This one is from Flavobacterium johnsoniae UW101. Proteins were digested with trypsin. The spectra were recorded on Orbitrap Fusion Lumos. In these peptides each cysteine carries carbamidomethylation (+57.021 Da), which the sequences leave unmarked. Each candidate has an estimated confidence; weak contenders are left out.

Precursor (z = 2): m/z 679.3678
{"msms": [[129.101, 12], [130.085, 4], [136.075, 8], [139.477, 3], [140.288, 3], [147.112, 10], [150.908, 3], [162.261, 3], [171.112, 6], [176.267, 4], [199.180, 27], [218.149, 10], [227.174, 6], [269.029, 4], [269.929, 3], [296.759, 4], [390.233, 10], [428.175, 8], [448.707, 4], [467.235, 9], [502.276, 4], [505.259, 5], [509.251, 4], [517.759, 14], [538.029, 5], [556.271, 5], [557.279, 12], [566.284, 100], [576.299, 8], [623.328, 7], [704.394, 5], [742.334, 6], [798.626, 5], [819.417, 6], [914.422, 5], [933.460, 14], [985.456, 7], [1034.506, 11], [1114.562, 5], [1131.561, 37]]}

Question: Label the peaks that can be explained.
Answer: y(1) (147.112) | y(2) (218.149) | y(4) (390.233) | y(5) (505.259) | y(6) (576.299) | y(7) (704.394) | y(8) (819.417) | y(9) (933.460) | y(9)++ (467.235) | y(10) (1034.506) | y(10)++ (517.759) | y(11) (1131.561) | y(11)++ (566.284) | b(2) (227.174) | y(1)-H2O (129.101) | y(1)-NH3 (130.085) | y(11)-H2O++ (557.279) | a(2) (199.180) | PTND internal (428.175) | PTNDK internal (556.271)

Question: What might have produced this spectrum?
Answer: LIPTNDKADATAK (prob. 0.99)